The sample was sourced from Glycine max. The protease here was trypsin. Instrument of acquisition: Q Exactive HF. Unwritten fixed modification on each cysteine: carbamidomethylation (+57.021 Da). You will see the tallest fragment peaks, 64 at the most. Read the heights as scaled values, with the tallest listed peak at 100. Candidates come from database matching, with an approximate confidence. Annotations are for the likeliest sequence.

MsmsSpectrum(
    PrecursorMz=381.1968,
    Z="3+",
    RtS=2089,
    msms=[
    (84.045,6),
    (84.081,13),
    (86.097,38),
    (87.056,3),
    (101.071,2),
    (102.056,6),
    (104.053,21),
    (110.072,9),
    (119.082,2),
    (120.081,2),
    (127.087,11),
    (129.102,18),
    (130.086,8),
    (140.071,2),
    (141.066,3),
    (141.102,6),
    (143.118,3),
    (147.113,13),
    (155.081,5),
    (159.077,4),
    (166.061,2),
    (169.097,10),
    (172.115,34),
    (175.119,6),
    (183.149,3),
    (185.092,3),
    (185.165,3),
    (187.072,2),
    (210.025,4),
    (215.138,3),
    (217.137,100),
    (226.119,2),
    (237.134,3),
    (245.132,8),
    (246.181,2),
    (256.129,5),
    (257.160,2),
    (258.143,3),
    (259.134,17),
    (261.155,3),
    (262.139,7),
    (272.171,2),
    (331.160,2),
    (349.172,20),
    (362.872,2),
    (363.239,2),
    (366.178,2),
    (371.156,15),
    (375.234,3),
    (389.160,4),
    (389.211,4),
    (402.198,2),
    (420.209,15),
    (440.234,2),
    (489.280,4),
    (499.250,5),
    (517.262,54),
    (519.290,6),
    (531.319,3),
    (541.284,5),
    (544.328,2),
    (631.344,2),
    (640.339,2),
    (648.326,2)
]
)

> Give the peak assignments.
mz,ion
147.113,y1 +K
262.139,y2 +D
349.172,y3 +S
420.209,y4 +A
517.262,y5 +P
259.134,y5++
129.102,y1-H2O
130.086,y1-NH3
331.160,y3-H2O
402.198,y4-H2O
499.250,y5-H2O
256.129,internal PAS
371.156,internal PASD
84.045,Imm-Q-NH3
84.081,Imm-K-NH3
101.071,Imm-Q

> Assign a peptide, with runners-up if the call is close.
GQWRPPASDK (fairly high)

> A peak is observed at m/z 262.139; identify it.
Peak m/z 262.139 -> y2: the last 2 residues (DK), charge 1+.